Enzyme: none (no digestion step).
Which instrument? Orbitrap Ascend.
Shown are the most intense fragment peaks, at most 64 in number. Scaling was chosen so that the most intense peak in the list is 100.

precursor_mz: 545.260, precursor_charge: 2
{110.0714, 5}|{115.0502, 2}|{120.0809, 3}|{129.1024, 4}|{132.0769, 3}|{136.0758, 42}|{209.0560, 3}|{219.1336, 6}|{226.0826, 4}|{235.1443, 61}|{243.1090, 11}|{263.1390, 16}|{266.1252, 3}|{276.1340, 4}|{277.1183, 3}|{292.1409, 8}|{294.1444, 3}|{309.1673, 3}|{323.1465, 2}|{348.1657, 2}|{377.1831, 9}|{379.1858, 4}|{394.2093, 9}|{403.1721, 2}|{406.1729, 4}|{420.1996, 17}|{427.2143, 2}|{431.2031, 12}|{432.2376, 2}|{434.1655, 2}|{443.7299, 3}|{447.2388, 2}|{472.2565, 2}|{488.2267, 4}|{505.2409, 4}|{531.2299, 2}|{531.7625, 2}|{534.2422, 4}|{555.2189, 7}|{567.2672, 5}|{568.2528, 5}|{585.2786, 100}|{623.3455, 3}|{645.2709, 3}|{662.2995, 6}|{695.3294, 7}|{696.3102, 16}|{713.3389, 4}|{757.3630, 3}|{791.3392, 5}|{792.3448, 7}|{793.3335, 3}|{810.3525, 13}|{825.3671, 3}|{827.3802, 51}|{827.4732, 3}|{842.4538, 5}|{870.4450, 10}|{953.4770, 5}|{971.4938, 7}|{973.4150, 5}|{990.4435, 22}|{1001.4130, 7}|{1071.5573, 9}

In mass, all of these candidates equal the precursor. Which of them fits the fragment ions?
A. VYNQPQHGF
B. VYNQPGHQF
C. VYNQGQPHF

Selected: B, VYNQPGHQF.

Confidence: almost certain, 99%
Annotated peaks:
imm(H)	110.0714
imm(F)	120.0809
imm(Y)	136.0758
a2	235.1443
int NQ	243.1090
b2	263.1390
int HQ	266.1252
y2-H2O	276.1340
y2-NH3	277.1183
int PGH	292.1409
y2	294.1444
int GHQ	323.1465
b3	377.1831
int YNQ	406.1729
int QPGH	420.1996
y3	431.2031
y4	488.2267
b4	505.2409
y5-NH3	568.2528
y5	585.2786
y6-NH3	696.3102
y6	713.3389
y7-NH3	810.3525
y7	827.3802
y8-NH3	973.4150
y8	990.4435